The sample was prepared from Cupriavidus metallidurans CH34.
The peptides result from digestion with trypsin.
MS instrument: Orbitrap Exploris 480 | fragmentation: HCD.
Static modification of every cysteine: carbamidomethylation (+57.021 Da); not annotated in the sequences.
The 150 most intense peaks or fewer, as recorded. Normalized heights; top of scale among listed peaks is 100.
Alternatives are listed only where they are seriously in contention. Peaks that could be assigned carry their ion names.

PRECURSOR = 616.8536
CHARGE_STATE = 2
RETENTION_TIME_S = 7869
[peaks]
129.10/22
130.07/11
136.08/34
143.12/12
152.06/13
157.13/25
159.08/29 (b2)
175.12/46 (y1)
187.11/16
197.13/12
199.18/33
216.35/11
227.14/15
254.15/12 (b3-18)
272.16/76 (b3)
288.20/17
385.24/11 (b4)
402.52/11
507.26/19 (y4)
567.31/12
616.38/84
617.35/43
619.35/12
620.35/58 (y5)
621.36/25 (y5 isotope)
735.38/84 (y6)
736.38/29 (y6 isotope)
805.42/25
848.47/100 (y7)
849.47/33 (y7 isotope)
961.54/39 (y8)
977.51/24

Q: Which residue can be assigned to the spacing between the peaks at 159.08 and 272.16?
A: The two peaks differ by 113.08; this matches leucine or isoleucine (L/I), residue mass 113.08.

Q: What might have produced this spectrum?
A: TGLILDIFGQR
Estimated confidence: 0.99

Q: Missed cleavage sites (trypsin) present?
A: Missed cleavages: none.

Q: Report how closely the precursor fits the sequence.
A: Referenced to the computed m/z of 616.8535, the error is +0.1 ppm.